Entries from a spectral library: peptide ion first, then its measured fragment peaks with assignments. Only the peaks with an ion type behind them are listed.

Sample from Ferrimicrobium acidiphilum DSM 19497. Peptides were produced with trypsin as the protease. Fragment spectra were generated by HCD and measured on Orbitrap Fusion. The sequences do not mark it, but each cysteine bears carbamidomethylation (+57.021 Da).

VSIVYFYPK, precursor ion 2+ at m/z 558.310
187.11 : 342 [b2]
201.12 : 191 [SI internal]
244.17 : 355 [y2]
282.18 : 263 [b3-18]
717.37 : 764 [y5]
816.43 : 999 [y6]
929.52 : 618 [y7]
1016.55 : 705 [y8]
How sure: 99%